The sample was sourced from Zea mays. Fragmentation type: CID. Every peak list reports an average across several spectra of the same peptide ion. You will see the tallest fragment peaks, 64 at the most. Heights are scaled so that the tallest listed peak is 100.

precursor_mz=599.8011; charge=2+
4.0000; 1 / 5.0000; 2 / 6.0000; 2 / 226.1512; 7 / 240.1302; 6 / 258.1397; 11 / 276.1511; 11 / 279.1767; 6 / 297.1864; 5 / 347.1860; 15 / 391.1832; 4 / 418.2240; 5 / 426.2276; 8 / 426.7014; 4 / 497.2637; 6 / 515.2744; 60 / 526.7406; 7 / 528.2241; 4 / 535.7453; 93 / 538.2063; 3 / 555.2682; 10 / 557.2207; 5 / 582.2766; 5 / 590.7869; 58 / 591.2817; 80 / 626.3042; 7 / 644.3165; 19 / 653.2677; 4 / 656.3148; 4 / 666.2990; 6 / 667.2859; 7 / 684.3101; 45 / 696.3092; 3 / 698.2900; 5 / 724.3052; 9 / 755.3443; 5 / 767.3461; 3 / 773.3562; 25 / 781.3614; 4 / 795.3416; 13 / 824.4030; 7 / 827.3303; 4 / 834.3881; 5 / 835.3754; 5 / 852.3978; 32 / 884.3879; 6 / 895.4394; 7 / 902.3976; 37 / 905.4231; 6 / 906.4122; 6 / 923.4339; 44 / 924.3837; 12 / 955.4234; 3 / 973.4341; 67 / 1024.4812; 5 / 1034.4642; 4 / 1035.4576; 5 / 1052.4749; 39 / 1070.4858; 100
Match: KPAEEEPAAEK
Confidence in the match: confident, 99%
Molecular formula: C51H83N13O20; Explained intensity: 93%; Protein: Histone H2B.2 (P30756); Location: 13-23; Protein's organism: Zea mays
Peak annotations:
226.1512 → b2
240.1302 → int. PAA
258.1397 → y5^2
276.1511 → y2
279.1767 → b3-H2O
297.1864 → b3
347.1860 → y3
391.1832 → b7^2
418.2240 → y4
426.2276 → b4
426.7014 → b8^2
497.2637 → y5-H2O
515.2744 → y5
526.7406 → b10^2
535.7453 → y10^2
555.2682 → b5
590.7869 → precursor-H2O^2
591.2817 → precursor-NH3^2
626.3042 → y6-H2O
644.3165 → y6
653.2677 → int. PAEEEP
656.3148 → a6
666.2990 → b6-H2O
667.2859 → b6-NH3
684.3101 → b6
755.3443 → y7-H2O
773.3562 → y7
781.3614 → b7
824.4030 → a8
834.3881 → b8-H2O
835.3754 → b8-NH3
852.3978 → b8
884.3879 → y8-H2O
895.4394 → a9
902.3976 → y8
905.4231 → b9-H2O
906.4122 → b9-NH3
923.4339 → b9
955.4234 → y9-H2O
973.4341 → y9
1024.4812 → a10
1034.4642 → b10-H2O
1035.4576 → b10-H2O iso1
1052.4749 → b10
1070.4858 → y10